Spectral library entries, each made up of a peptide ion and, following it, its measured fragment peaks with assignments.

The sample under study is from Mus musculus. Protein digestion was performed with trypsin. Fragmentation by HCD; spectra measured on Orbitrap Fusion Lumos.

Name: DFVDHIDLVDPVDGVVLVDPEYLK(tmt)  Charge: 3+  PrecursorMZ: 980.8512
```
mz:169.133 int:6 int(PV-CO)
mz:178.201 int:18
mz:185.092 int:4 int(DP-CO)
mz:185.165 int:6 int(LV-CO)
mz:197.128 int:3 int(PV)
mz:199.108 int:3 int(PE-CO)
mz:213.087 int:3 int(DP)
mz:213.160 int:3 int(LV)
mz:227.103 int:8 int(PE)
mz:230.170 int:9 intact tag
mz:235.108 int:4 a2+
mz:253.093 int:3 int(DH)
mz:263.103 int:3 b2+
mz:272.124 int:5 int(VDG)
mz:312.155 int:17 int(VDP)
mz:328.187 int:3 int(DLV)
mz:342.130 int:5 int(DPE)
mz:366.177 int:3 int(DHI)
mz:369.177 int:12 int(PVDG)
mz:376.276 int:30 y1+
mz:390.166 int:9 int(PEY)
mz:427.182 int:7 int(DPVD)
mz:439.763 int:5 y5++
mz:440.250 int:4
mz:468.245 int:4 int(PVDGV)
mz:481.204 int:3 int(DHID)
mz:484.205 int:7
mz:489.360 int:22 y2+
mz:585.278 int:3 b10++
mz:586.263 int:7 a5+
mz:614.257 int:17 b5+
mz:633.803 int:3 b11++
mz:652.423 int:25 y3+
mz:693.357 int:5
mz:699.345 int:4 a6+
mz:727.341 int:18 b6+
mz:763.455 int:3 y4-H2O+
mz:769.362 int:6 b14++
mz:781.466 int:9 y4+
mz:808.385 int:5
mz:824.358 int:3 b7-H2O+
mz:842.367 int:26 b7+
mz:860.507 int:2 y5-H2O+
mz:877.515 int:4
mz:878.518 int:100 y5+
mz:907.452 int:5
mz:927.457 int:7 a8+
mz:937.439 int:3 b8-H2O+
mz:955.451 int:32 b8+
mz:993.545 int:31 y6+
mz:1026.525 int:4 a9+
mz:1036.511 int:5 b9-H2O+
mz:1054.520 int:37 b9+
mz:1092.614 int:18 y7+
mz:1151.536 int:9 b10-H2O+
mz:1169.546 int:86 b10+
mz:1205.697 int:11 y8+
mz:1266.601 int:3 b11+
mz:1304.765 int:6 y9+
mz:1365.666 int:4 b12+
mz:1480.692 int:4 b13+
mz:1537.716 int:16 b14+
mz:1636.785 int:4 b15+
mz:1735.851 int:2 b16+
```
Confidence in the match: 99%

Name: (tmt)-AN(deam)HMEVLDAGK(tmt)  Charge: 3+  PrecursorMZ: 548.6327
```
mz:136.076 int:2
mz:154.050 int:2
mz:171.076 int:3
mz:175.119 int:5
mz:178.200 int:6
mz:183.113 int:3
mz:185.165 int:2
mz:189.087 int:11
mz:201.123 int:4 int(EV-CO)
mz:217.082 int:8
mz:229.118 int:3 int(EV)
mz:230.170 int:18 intact tag
mz:233.095 int:3 int(ME-CO)
mz:245.124 int:2
mz:248.643 int:7
mz:261.090 int:6 int(ME)
mz:262.151 int:5
mz:263.153 int:21
mz:277.150 int:51 b3++
mz:301.207 int:2 b1+
mz:328.673 int:4
mz:342.671 int:23 b4++
mz:361.219 int:7
mz:376.276 int:13 y1+
mz:393.195 int:16
mz:398.187 int:3 b5-H2O++
mz:407.192 int:84 b5++
mz:416.234 int:46 b2+
mz:433.297 int:30 y2+
mz:433.723 int:3
mz:442.728 int:6
mz:447.721 int:2 b6-H2O++
mz:456.726 int:11 b6++
mz:460.288 int:6
mz:496.280 int:13
mz:500.795 int:9
mz:504.335 int:46 y3+
mz:509.304 int:2
mz:513.306 int:2
mz:525.298 int:12 a3+
mz:535.283 int:4 b3-H2O+
mz:553.293 int:100 b3+
mz:556.312 int:3
mz:564.824 int:10
mz:570.782 int:3 b8++
mz:601.352 int:2 y4-H2O+
mz:619.361 int:53 y4+
mz:640.369 int:2
mz:649.876 int:20
mz:656.339 int:3 a4+
mz:684.334 int:11 b4+
mz:705.392 int:5
mz:714.398 int:20
mz:732.445 int:29 y5+
mz:785.382 int:4 a5+
mz:813.376 int:19 b5+
mz:831.513 int:9 y6+
mz:884.448 int:2 a6+
mz:912.445 int:3 b6+
mz:960.556 int:3 y7+
mz:1141.619 int:2
mz:1144.626 int:2
mz:1270.660 int:3
mz:1273.670 int:3
```
Confidence in the match: 99%